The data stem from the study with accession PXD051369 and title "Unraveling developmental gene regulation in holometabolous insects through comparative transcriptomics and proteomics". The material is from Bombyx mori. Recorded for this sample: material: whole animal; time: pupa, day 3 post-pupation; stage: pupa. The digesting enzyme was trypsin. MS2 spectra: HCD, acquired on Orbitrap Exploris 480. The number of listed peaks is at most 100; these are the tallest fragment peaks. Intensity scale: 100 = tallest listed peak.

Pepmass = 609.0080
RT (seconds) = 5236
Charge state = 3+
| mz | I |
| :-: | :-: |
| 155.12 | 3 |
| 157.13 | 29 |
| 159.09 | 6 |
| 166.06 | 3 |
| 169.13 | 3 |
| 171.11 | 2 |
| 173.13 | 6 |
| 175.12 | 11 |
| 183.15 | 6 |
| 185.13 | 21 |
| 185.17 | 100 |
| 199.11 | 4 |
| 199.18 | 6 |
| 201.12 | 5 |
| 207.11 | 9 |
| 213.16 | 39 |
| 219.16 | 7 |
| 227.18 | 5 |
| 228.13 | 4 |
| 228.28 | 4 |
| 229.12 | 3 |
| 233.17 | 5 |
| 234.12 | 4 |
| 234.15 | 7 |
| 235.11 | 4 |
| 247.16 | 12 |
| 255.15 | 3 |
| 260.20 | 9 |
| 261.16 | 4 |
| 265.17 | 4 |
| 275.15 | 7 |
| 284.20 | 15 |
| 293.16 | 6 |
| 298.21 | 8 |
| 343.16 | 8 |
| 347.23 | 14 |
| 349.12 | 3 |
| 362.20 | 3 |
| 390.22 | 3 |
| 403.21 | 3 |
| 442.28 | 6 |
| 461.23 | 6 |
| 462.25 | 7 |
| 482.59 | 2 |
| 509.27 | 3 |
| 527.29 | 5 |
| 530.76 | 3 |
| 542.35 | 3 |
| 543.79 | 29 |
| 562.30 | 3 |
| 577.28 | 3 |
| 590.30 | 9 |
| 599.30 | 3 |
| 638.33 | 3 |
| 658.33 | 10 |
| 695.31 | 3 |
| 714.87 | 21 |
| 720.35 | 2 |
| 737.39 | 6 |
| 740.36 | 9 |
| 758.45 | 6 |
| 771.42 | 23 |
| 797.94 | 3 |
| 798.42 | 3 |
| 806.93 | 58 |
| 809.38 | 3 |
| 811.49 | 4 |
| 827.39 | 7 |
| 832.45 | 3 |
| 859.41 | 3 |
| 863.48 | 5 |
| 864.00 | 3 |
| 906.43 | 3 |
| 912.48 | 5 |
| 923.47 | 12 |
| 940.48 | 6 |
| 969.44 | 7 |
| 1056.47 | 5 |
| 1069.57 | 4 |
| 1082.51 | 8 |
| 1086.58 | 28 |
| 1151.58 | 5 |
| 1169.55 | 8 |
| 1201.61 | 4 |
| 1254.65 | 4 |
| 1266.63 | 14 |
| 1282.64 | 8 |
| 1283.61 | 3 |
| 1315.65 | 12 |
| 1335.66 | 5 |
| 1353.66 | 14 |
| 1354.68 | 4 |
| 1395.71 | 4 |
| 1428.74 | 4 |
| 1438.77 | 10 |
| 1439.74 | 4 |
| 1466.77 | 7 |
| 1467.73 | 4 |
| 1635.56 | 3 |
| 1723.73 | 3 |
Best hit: VIALLNDPIREEDSIK - very strong
Modified residues: none
Molecular formula: C80H137N21O27
Mass error: +1.6 ppm
Intensity explained: 58%
Cleavages seen: 10 of 15
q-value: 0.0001
What each peak is: y2 260.20, y3 347.23, y4 462.25, y9 1086.58, y9++ 543.79, y10 1201.61, y11 1315.65, y11++ 658.33, y12 1428.74, y12++ 714.87, y13++ 771.42, y14++ 806.93, y15++ 863.48, b2 213.16, b3 284.20, y7-NH3 859.41, y9-NH3 1069.57, y14-NH3++ 798.42, a2 185.17, IA-CO internal 157.13, SI-CO internal 173.13, IA internal 185.13, LL-CO internal 199.18, SI internal 201.12, LL internal 227.18, LN internal 228.13, IAL internal 298.21, LND internal 343.16, PIREED internal 740.36